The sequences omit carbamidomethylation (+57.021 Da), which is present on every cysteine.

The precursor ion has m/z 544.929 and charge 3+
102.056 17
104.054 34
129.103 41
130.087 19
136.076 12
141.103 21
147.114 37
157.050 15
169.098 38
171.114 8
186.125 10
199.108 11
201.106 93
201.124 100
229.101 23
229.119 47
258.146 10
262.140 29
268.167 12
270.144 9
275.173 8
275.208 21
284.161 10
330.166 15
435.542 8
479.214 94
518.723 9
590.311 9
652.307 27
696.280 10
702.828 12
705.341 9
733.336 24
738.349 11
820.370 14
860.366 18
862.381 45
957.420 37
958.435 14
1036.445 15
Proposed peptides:
1. DLTPAVTDN(deam)DEADKK (99%)
PTMs: deamidation on N9 | Elemental formula: C67H109N17O30 | Share of listed intensity explained: 42% | Protein match: Selenocysteine-specific elongation factor (EEFSEC, P57772) | Order not fixed by the main ion series: D1-L2, P4-V6, T7-D8, E11-D13
Annotated peaks:
102.056 17 imm. E
104.054 34 unassigned
129.103 41 y1-H2O
130.087 19 y1-NH3
136.076 12 unassigned
141.103 21 unassigned
147.114 37 y1
157.050 15 unassigned
169.098 38 unassigned
171.114 8 unassigned
186.125 10 unassigned
199.108 11 unassigned
201.106 93 unassigned
201.124 100 a2
229.101 23 unassigned
229.119 47 b2
258.146 10 unassigned
262.140 29 unassigned
268.167 12 internal PAV
270.144 9 internal TPA
275.173 8 unassigned
275.208 21 y2
284.161 10 unassigned
330.166 15 b3
435.542 8 unassigned
479.214 94 unassigned
518.723 9 y9(2+)
590.311 9 y5
652.307 27 y12(2+)
696.280 10 unassigned
702.828 12 y13(2+)
705.341 9 y6
733.336 24 unassigned
738.349 11 unassigned
820.370 14 y7
860.366 18 unassigned
862.381 45 unassigned
957.420 37 unassigned
958.435 14 unassigned
1036.445 15 y9

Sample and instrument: The specimen is from Homo sapiens. Protein cleavage by trypsin. Ions fragmented via HCD.